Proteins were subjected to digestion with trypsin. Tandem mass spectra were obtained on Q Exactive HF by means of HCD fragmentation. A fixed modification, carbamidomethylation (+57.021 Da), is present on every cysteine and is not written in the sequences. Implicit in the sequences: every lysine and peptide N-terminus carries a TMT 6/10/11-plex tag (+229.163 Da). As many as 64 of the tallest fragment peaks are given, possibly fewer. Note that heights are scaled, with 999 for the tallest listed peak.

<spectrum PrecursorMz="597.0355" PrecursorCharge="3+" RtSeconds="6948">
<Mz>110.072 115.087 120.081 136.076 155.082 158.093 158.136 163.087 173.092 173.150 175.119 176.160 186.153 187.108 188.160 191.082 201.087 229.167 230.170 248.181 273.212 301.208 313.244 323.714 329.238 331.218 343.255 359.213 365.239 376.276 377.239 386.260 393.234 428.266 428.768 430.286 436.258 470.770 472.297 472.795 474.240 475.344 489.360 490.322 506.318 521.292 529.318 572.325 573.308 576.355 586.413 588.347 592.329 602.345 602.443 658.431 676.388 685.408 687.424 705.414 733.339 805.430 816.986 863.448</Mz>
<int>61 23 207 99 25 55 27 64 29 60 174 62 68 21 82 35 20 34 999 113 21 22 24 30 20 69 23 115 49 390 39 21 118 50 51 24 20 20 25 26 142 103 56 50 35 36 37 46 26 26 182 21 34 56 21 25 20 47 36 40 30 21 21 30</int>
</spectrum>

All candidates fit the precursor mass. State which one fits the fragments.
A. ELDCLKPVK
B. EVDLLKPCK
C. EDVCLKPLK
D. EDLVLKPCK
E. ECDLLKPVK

EDVCLKPLK (C). How many b and y ions match? 4 for A, 3 for B, 9 for C, 4 for D and 3 for E.

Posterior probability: 0.99
Annotated peaks: y1 +K at 376.28, y2 +L at 489.36, y3 +P at 586.41, y7(2+) at 658.43, b1 +E at 359.21, b2 +D at 474.24, b3 +V at 573.31, b4 +C at 733.34, b6(2+) +LK at 602.35, a1 at 331.22, whole tag at 230.17